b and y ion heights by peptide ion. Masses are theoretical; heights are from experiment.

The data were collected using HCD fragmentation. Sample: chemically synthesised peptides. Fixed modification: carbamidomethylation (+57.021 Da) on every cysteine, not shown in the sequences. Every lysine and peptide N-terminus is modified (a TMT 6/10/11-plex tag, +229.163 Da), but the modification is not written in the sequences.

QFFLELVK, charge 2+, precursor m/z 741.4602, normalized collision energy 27
358.23:92 = b(1)
359.24:13 = y(4)^2
376.28:100 = y(1)
475.34:43 = y(2)
505.30:44 = b(2)
588.43:40 = y(3)
652.37:31 = b(3)
717.47:28 = y(4)
765.45:21 = b(4)
830.55:19 = y(5)
894.49:22 = b(5)
977.62:16 = y(6)
1007.58:14 = b(6)
1106.64:15 = b(7)
1124.69:20 = y(7)

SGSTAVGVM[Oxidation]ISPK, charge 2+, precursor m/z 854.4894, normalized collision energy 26
317.20:10 = b(1)
374.22:5 = b(2)
376.28:8 = y(1)
461.26:8 = b(3)
473.33:100 = y(2)
560.36:46 = y(3)
562.30:15 = b(4)
633.34:34 = b(5)
673.44:15 = y(4)
732.41:57 = b(6)
789.43:17 = b(7)
820.48:18 = y(5)
888.50:34 = b(8)
919.55:4 = y(6)
976.57:30 = y(7)
1035.53:12 = b(9)
1075.64:11 = y(8)
1146.68:6 = y(9)
1148.62:15 = b(10)
1235.65:27 = b(11)
1247.72:2 = y(10)
1334.76:1 = y(11)
1391.78:3 = y(12)

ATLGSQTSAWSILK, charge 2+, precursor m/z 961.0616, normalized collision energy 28
376.28:100 = y(1)
489.36:50 = y(2)
515.34:50 = b(3)
689.48:50 = y(4)

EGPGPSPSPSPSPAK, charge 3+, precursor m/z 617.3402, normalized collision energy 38
272.69:74 = y(3)^2
316.20:9 = y(4)^2
359.21:11 = b(1)
364.73:23 = y(5)^2
376.28:44 = y(1)
408.24:3 = y(6)^2
416.23:18 = b(2)
447.31:27 = y(2)
456.77:6 = y(7)^2
513.29:14 = b(3)
544.37:100 = y(3)
570.31:45 = b(4)
631.40:24 = y(4)
667.36:3 = b(5)
728.45:48 = y(5)
754.39:59 = b(6)
815.48:10 = y(6)
912.54:14 = y(7)
938.48:29 = b(8)
999.57:3 = y(8)
1122.56:7 = b(10)

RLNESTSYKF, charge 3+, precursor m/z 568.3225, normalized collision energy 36
166.09:9 = y(1)
193.64:8 = b(1)^2
307.20:6 = b(3)^2
371.72:16 = b(4)^2
386.27:7 = b(1)
415.24:10 = b(5)^2
465.76:8 = b(6)^2
499.36:3 = b(2)
509.28:16 = b(7)^2
523.34:57 = y(2)
590.81:7 = b(8)^2
613.40:3 = b(3)
686.41:36 = y(3)
742.44:8 = b(4)
769.44:4 = b(9)^2
773.44:100 = y(4)
829.47:5 = b(5)
874.49:23 = y(5)
930.52:6 = b(6)
961.52:17 = y(6)
1017.55:11 = b(7)
1090.56:2 = y(7)
1180.62:13 = b(8)
1204.60:3 = y(8)
1317.69:2 = y(9)

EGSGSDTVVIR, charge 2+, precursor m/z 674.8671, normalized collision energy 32
175.12:66 = y(1)
288.20:7 = y(2)
359.21:30 = b(1)
387.27:5 = y(3)
416.23:8 = b(2)
486.34:4 = y(4)
503.27:11 = b(3)
560.29:5 = b(4)
587.39:100 = y(5)
647.32:7 = b(5)
702.41:4 = y(6)
762.35:96 = b(6)
789.45:2 = y(7)
846.47:6 = y(8)
863.39:45 = b(7)
933.50:8 = y(9)
962.46:51 = b(8)
990.52:40 = y(10)
1061.53:44 = b(9)
1174.62:22 = b(10)

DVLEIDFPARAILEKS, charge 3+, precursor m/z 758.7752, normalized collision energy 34
345.20:11 = b(1)
444.27:7 = b(2)
463.31:5 = y(2)
557.35:5 = b(3)
592.35:3 = y(3)
607.38:4 = y(9)^2
680.91:100 = y(10)^2
686.39:14 = b(4)
693.38:3 = b(10)^2
705.43:4 = y(4)
794.97:7 = y(12)^2
799.48:3 = b(5)
818.52:3 = y(5)
841.99:2 = b(13)^2
859.49:3 = y(13)^2
889.56:4 = y(6)
906.51:3 = b(14)^2
914.50:41 = b(6)
916.03:5 = y(14)^2
965.56:7 = y(15)^2
1061.57:7 = b(7)